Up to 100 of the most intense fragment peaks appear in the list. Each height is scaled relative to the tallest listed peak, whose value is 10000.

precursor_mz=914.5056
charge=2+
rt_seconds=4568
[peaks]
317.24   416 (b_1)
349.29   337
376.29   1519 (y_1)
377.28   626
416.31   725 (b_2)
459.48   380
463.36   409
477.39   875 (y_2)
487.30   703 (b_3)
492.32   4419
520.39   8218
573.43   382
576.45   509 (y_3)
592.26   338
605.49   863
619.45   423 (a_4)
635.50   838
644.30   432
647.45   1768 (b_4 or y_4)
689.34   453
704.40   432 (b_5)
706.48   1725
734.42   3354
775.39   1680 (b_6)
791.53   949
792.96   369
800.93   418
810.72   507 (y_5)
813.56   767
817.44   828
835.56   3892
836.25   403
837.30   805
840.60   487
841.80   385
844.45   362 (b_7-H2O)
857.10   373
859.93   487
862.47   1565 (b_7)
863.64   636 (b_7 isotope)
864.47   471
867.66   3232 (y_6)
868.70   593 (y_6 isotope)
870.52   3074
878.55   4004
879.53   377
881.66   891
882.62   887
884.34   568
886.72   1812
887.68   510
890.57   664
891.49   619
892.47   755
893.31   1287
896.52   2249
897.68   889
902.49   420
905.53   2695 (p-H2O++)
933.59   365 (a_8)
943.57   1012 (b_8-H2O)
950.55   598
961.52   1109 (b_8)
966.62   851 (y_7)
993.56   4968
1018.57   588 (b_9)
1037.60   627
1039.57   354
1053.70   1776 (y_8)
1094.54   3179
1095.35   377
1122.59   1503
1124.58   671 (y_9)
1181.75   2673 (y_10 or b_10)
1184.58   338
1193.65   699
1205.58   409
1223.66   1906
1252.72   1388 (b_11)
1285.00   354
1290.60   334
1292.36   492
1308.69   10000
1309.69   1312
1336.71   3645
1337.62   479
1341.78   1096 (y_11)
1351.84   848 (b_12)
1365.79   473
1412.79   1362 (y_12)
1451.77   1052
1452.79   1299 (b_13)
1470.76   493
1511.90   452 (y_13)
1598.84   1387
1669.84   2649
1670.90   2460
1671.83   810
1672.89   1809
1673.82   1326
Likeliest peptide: [+229.1629]-SVAC[+57.0215]GASVGYAVTK[+229.1629]
Match confidence: 99%
Formula: C74[13C]8H136N18[15N]2O24S; Theoretical neutral mass: 1826.9966 Da; Share of listed intensity explained: 26%; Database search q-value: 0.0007; From protein: Regulator of chromosome condensation (RCC1, P18754); Protein positions: 349-362; Precursor neutral mass: 1826.997 Da; Cleavage: one end was not made by the enzyme; Residues whose order the peaks leave open: C4-G5, Y10-A11

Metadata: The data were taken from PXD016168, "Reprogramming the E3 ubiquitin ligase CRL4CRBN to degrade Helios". Origin (species): Homo sapiens. The study develops small-molecule molecular glues that reprogram the CRL4-CRBN E3 ligase to degrade the Treg transcription factor Helios. Global proteomics in Jurkat cells treated with DMSO (triplicate) or 1 µM of compound ALV1 or ALV2 for 4 hours assesses degradation selectivity, with all conditions multiplexed in one TMT 11-plex pool analysed as 24 fractions. The enzyme used for digestion was trypsin. Fragment spectra were generated by CID and measured on Orbitrap Fusion Lumos. Fragment masses are of low resolution, good to about 0.5 m/z.